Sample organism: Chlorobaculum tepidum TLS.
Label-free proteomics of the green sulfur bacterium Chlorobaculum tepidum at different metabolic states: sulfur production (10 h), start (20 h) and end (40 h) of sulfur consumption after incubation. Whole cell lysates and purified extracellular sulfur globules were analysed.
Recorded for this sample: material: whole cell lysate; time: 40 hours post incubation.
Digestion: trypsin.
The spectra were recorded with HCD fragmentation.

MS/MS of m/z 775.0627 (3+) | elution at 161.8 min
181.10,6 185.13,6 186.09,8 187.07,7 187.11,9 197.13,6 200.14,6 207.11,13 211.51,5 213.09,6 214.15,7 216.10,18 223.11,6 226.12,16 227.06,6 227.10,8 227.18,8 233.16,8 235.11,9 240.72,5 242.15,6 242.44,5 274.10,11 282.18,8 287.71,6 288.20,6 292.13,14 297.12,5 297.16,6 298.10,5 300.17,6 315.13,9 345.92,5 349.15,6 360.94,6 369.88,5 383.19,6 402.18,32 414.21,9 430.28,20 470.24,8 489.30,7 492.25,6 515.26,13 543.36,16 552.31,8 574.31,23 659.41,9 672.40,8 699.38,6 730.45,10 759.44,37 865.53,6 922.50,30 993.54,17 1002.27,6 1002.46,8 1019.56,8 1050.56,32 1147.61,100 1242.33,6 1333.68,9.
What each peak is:
ion	m/z
y2 +LR	288.20
y4 +AA	430.28
y5 +I	543.36
y6 +E	672.40
y7 +S	759.44
y8 +Y	922.50
y9 +A	993.54
y10 +G	1050.56
y11 +P	1147.61
y11^2	574.31
y13 +GE	1333.68
b2 +TN	216.10
b3 +W	402.18
b4 +L	515.26
b6 +IA	699.38
IA internal	185.13
QG internal	186.09
GE internal	187.07
AY-28 internal	207.11
PGA internal	226.12
EP internal	227.10
LI internal	227.18
AY internal	235.11
YQ internal	292.13
QGE-18 internal	297.12
WL internal	300.17
QGE internal	315.13
YQG internal	349.15
NWL internal	414.21
Peptide candidates:
1. TNWLIAYQGEPGAYSEIAALR, 0.99
Modified residues: none
Theoretical neutral mass: 2322.1644 Da
Error: +0.8 ppm
Bond coverage: 14 of 20
Organism: Chlorobaculum tepidum
Measured neutral mass: 2322.166 Da
Stretches of unproven order: T1-N2, I5-A6, Y7-Q8, G9-E10, L20-R21